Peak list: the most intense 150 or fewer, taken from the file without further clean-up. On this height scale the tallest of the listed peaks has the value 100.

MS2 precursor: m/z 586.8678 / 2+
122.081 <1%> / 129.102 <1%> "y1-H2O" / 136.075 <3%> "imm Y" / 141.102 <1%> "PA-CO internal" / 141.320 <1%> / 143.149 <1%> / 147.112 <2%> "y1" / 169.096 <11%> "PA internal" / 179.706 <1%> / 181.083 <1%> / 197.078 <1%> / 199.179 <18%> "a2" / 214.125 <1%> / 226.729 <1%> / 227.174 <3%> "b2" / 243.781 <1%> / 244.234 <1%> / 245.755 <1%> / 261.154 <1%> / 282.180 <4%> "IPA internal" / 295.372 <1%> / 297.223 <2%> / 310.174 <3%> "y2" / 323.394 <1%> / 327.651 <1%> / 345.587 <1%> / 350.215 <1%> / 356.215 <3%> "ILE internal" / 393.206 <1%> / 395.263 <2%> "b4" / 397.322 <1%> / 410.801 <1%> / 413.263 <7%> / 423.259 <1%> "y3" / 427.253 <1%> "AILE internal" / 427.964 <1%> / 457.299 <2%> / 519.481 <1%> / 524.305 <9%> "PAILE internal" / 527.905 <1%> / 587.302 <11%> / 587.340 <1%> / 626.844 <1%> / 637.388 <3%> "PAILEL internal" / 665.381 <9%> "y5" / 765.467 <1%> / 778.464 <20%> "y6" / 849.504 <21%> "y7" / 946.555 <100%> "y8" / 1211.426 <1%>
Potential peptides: {"LIPAILELYK": 0.99}
Modified residues: none
Calculated monoisotopic mass: 1171.7216 Da
Error: -0.5 ppm
Intensity explained: 81%
Cleavages seen: 7 of 9
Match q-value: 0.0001
Neutral mass: 1171.721 Da
Stretches of unproven order: L6-E7

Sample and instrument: The sample under study is from Arabidopsis thaliana. Sample conditions: strain: Col-0; extract: anti-YFP co-immunoprecipitate. Digestion enzyme: trypsin. Instrument used: Q Exactive. The software merged each recognised isotope cluster into one peak at charge 1.